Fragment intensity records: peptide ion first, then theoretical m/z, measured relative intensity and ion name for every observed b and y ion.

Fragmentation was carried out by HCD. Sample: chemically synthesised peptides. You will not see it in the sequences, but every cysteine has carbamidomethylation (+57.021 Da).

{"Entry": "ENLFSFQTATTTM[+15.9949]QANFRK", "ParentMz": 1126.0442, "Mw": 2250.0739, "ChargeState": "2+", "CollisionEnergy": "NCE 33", "masses": [1660.811, 1513.743, 1385.684, 1284.636, 1213.599, 1112.552, 1061.523, 1038.489, 1011.504, 1004.501, 947.959, 910.456, 874.425, 866.404, 830.909, 763.421, 738.346, 635.362, 591.277, 564.325, 504.245, 450.282, 357.177, 303.214, 244.093, 147.113], "heights": [43, 126, 389, 385, 348, 220, 44, 33, 215, 95, 97, 138, 129, 37, 141, 165, 43, 252, 144, 185, 131, 104, 863, 97, 999, 23], "label": ["y14+", "y13+", "y12+", "y11+", "y10+", "y9+", "y18++", "b9+", "y8+", "y17++", "y16++", "y7+", "y15++", "b7+", "y14++", "y6+", "b6+", "y5+", "b5+", "y4+", "b4+", "y3+", "b3+", "y2+", "b2+", "y1+"]}

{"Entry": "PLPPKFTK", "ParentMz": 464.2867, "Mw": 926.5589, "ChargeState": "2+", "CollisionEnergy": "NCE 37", "masses": [830.513, 717.429, 620.377, 523.324, 395.229, 359.218, 310.692, 308.197, 248.160, 211.144, 147.113], "heights": [24, 999, 598, 94, 210, 268, 65, 5, 72, 265, 108], "label": ["y7+", "y6+", "y5+", "y4+", "y3+", "y6++", "y5++", "b3+", "y2+", "b2+", "y1+"]}

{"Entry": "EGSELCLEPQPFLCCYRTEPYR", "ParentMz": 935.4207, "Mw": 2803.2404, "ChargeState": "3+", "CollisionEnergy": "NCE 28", "masses": [1201.558, 1145.016, 1065.001, 1008.459, 943.937, 831.382, 676.261, 516.230, 435.235, 403.146, 187.071, 175.119], "heights": [104, 425, 233, 290, 999, 189, 25, 52, 35, 93, 24, 33], "label": ["y18++", "y17++", "y16++", "y15++", "y14++", "y12++", "b6+", "b5+", "y3+", "b4+", "b2+", "y1+"]}

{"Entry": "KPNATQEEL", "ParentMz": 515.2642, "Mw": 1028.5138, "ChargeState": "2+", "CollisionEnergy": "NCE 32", "masses": [898.427, 769.384, 640.341, 512.283, 411.235, 340.198, 261.145, 226.155, 132.102], "heights": [529, 999, 640, 267, 116, 77, 66, 599, 697], "label": ["b8+", "b7+", "b6+", "b5+", "b4+", "b3+", "y2+", "b2+", "y1+"]}

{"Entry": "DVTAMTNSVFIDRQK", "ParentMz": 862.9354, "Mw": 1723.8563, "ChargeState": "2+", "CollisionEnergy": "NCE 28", "masses": [1578.758, 1510.768, 1450.699, 1409.721, 1338.683, 1207.643, 1106.595, 992.552, 919.419, 905.520, 820.351, 806.452, 805.422, 755.888, 705.364, 669.845, 659.383, 619.276, 604.325, 553.801, 546.299, 518.228, 431.272, 387.187, 316.150, 215.103, 147.113], "heights": [63, 138, 52, 190, 459, 999, 559, 369, 54, 278, 126, 734, 307, 996, 428, 284, 252, 180, 184, 35, 349, 200, 421, 564, 311, 319, 71], "label": ["b14+", "y13+", "b13+", "y12+", "y11+", "y10+", "y9+", "y8+", "b9+", "y7+", "b8+", "y6+", "y14++", "y13++", "y12++", "y11++", "y5+", "b6+", "y10++", "y9++", "y4+", "b5+", "y3+", "b4+", "b3+", "b2+", "y1+"]}

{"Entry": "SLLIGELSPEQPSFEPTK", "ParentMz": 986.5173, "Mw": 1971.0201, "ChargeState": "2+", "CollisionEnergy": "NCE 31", "masses": [1658.827, 1545.743, 1488.722, 1359.679, 1246.595, 1167.626, 1159.563, 1062.510, 933.468, 829.917, 813.472, 805.409, 726.440, 623.801, 621.324, 613.356, 580.285, 484.313, 474.256, 427.292, 345.213, 314.207, 248.160, 201.123, 147.113], "heights": [70, 453, 94, 284, 715, 22, 999, 36, 76, 21, 75, 667, 67, 28, 55, 267, 66, 61, 98, 131, 348, 981, 36, 601, 38], "label": ["y15+", "y14+", "y13+", "y12+", "y11+", "b11+", "y10+", "y9+", "y8+", "y15++", "b8+", "y7+", "b7+", "y11++", "y5+", "b6+", "y10++", "b5+", "y4+", "b4+", "y3+", "b3+", "y2+", "b2+", "y1+"]}

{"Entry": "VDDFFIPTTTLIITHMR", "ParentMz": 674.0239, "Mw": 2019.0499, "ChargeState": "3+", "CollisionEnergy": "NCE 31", "masses": [1283.714, 1186.661, 1085.614, 984.566, 883.518, 770.434, 737.350, 698.903, 657.350, 642.361, 624.266, 593.834, 544.266, 543.310, 477.198, 443.218, 330.130, 306.159, 215.103, 175.119], "heights": [772, 138, 154, 115, 134, 360, 56, 174, 287, 999, 55, 72, 151, 70, 45, 85, 387, 52, 202, 163], "label": ["y11+", "y10+", "y9+", "y8+", "y7+", "y6+", "b6+", "y12++", "y5+", "y11++", "b5+", "y10++", "y4+", "y9++", "b4+", "y3+", "b3+", "y2+", "b2+", "y1+"]}

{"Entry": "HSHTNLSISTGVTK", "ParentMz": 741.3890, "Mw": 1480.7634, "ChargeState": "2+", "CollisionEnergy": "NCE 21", "masses": [1257.680, 1234.617, 1120.621, 1019.573, 792.446, 672.859, 668.336, 629.344, 592.330, 568.278, 362.157, 248.160, 225.098], "heights": [715, 220, 248, 123, 223, 637, 264, 999, 185, 131, 109, 184, 657], "label": ["y12+", "b12+", "y11+", "y10+", "y8+", "y13++", "b13++", "y12++", "y6+", "b11++", "b3+", "y2+", "b2+"]}

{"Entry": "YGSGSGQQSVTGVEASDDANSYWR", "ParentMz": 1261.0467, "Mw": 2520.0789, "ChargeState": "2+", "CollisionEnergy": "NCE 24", "masses": [1997.832, 1910.800, 1884.836, 1796.757, 1756.777, 1725.720, 1669.745, 1610.693, 1570.677, 1495.666, 1469.629, 1412.608, 1408.634, 1337.597, 1313.539, 1208.554, 1184.497, 1179.515, 1151.004, 1113.460, 1109.486, 1107.488, 1078.978, 1052.464, 1035.462, 1026.427, 1006.951, 951.417, 942.922, 911.401, 852.348, 796.374, 765.316, 725.337, 637.258, 611.294, 524.262, 509.199, 452.178, 365.146, 361.198, 175.119], "heights": [25, 45, 107, 22, 263, 71, 166, 73, 912, 45, 572, 154, 121, 229, 999, 398, 542, 74, 150, 441, 70, 86, 51, 286, 176, 204, 13, 344, 22, 219, 119, 282, 280, 182, 128, 229, 167, 18, 33, 19, 248, 309], "label": ["b21+", "b20+", "y17+", "b19+", "y16+", "b18+", "y15+", "b17+", "y14+", "b16+", "y13+", "y12+", "b15+", "b14+", "y11+", "b13+", "y10+", "y23++", "y22++", "y9+", "b12+", "y21++", "y20++", "b11+", "y19++", "y8+", "y18++", "b10+", "y17++", "y7+", "b9+", "y6+", "b8+", "y5+", "b7+", "y4+", "y3+", "b6+", "b5+", "b4+", "y2+", "y1+"]}

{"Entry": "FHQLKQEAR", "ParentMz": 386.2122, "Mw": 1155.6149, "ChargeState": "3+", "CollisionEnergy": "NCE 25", "masses": [631.352, 526.277, 505.281, 503.257, 436.751, 413.193, 375.199, 285.135, 252.132, 246.156, 175.119], "heights": [211, 258, 999, 782, 374, 389, 439, 893, 137, 318, 424], "label": ["y5+", "b4+", "y8++", "y4+", "y7++", "b3+", "y3+", "b2+", "y4++", "y2+", "y1+"]}

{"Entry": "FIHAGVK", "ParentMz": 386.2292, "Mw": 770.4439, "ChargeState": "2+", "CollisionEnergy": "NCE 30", "masses": [625.346, 624.383, 526.277, 511.299, 469.256, 398.219, 374.240, 312.695, 303.203, 261.160, 256.153, 246.181, 147.113], "heights": [73, 142, 172, 999, 49, 205, 494, 223, 310, 61, 800, 70, 392], "label": ["b6+", "y6+", "b5+", "y5+", "b4+", "b3+", "y4+", "y6++", "y3+", "b2+", "y5++", "y2+", "y1+"]}

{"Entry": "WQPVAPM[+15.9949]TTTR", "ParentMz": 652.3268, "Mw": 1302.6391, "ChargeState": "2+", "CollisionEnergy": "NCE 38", "masses": [989.508, 892.456, 793.387, 722.350, 625.297, 495.258, 478.262, 397.197, 377.214, 361.679, 315.145, 276.167, 175.119], "heights": [999, 178, 444, 661, 46, 50, 177, 64, 104, 317, 391, 75, 495], "label": ["y9+", "y8+", "y7+", "y6+", "y5+", "y9++", "y4+", "y7++", "y3+", "y6++", "b2+", "y2+", "y1+"]}